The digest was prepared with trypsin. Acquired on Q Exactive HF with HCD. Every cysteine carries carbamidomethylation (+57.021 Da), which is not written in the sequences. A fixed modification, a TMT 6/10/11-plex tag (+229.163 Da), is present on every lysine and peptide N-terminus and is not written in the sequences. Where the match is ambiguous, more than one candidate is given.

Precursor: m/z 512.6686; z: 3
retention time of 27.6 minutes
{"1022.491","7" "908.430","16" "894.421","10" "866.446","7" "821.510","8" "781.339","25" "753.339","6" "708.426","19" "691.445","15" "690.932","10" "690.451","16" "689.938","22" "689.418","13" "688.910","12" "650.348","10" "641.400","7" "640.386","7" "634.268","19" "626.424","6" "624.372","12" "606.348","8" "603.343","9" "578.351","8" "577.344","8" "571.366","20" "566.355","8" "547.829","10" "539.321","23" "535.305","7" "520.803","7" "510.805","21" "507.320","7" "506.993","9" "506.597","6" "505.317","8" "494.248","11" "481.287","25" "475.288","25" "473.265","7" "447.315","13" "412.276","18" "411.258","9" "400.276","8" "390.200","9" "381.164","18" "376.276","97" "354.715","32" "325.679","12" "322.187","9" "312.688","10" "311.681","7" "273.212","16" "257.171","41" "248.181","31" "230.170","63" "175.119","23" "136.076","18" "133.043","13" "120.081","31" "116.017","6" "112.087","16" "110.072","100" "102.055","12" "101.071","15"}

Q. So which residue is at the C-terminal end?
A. That is lysine (K).

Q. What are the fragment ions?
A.
Q immonium: 101.071
F immonium: 120.081
intact tag: 230.170
y4++: 354.715
y1: 376.276
y2: 447.315
y6++: 475.288
precursor-NH3+++: 506.993
y4: 708.426

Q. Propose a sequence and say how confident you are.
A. KIQNFAK
Conf.: 0.95

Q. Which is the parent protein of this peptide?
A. Probable ATP-dependent RNA helicase DDX41 (Ddx41, A6KAR2), residues 381 to 387 (shared; other genes: 1).